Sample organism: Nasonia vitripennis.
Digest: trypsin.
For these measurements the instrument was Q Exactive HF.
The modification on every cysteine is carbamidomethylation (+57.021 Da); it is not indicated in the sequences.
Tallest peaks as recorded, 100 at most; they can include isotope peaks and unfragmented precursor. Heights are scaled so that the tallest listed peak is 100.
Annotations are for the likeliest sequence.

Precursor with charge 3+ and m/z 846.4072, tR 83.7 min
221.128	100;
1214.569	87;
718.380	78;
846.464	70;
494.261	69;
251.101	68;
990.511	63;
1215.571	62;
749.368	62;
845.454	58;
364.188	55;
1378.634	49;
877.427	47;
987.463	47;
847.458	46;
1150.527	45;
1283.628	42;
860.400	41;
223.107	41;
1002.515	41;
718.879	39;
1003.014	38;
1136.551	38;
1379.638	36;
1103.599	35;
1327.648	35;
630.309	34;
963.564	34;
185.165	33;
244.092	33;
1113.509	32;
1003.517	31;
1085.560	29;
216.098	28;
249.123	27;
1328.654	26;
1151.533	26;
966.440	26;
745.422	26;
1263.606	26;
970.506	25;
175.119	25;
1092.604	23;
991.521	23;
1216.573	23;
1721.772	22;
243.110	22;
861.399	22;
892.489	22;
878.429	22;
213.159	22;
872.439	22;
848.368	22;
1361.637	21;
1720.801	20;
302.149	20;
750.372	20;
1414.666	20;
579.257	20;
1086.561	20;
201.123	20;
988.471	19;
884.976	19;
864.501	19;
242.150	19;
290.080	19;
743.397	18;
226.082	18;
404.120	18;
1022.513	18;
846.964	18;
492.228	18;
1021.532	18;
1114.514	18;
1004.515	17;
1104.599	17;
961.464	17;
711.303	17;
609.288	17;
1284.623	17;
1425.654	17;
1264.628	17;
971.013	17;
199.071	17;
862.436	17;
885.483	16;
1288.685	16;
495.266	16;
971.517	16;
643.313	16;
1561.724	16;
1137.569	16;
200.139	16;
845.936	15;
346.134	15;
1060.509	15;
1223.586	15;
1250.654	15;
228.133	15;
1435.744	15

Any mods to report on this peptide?
Nope.

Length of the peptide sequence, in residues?
The peptide is 22 residues long.

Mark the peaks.
  175.119 y1 +R
  630.309 y5
  743.397 y6 +I
  872.439 y7 +E
  987.463 y8 +D
  1150.527 y9 +Y
  1263.606 y10 +L
  1378.634 y11 +D
  1720.801 y14 +DNI
  249.123 b2 +TF
  346.134 b3-NH3
  221.128 a2
  228.133 int GAV
  243.110 int NGA
  988.471 y8+i
  1151.533 y9+i
  1379.638 y11+i

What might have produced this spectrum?
#1 TFNGAVNIDNIDLYDEIFNGHR (99%)

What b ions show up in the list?
b2.